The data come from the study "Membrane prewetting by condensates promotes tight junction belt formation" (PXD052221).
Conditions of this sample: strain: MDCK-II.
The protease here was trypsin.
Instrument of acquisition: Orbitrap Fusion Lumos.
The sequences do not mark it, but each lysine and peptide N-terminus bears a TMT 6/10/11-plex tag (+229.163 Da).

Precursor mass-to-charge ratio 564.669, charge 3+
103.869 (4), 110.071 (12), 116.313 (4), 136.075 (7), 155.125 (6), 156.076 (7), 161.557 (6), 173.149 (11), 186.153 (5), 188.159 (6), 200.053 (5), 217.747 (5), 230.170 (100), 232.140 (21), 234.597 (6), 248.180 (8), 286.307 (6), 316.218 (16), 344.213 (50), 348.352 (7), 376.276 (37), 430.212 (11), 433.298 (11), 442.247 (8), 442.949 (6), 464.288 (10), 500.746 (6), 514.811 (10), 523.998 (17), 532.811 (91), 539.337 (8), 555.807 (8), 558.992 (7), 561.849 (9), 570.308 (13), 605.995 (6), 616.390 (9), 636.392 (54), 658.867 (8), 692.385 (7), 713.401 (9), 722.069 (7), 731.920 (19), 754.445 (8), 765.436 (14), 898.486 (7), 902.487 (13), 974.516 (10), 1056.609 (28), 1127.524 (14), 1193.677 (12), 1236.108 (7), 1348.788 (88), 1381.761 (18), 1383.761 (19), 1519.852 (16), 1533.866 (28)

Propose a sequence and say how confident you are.
1. NPEKEPYK [0.99]

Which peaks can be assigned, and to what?
136.075 (imm(Y)) | 230.170 (cleaved tag) | 316.218 (a1) | 344.213 (b1) | 376.276 (y1) | 464.288 (b4^2+) | 539.337 (y2) | 558.992 (precursor-17^3+) | 561.849 (y5^2+) | 570.308 (b3) | 636.392 (y3) | 658.867 (b7^2+) | 713.401 (int(PEKE)) | 765.436 (y4) | 1056.609 (b5) | 1348.788 (y7)

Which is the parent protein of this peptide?
KIF-binding protein (KIFBP, A0A8C0Q6M8), residues 27 to 34 (not unique: other genes encoding it, 2).

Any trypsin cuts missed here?
n = 1; after K4.

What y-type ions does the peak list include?
y1, y2, y3, y4, y5 and y7.

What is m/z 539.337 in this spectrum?
That peak, m/z 539.337, is y2: the last 2 residues (YK), charge 1+.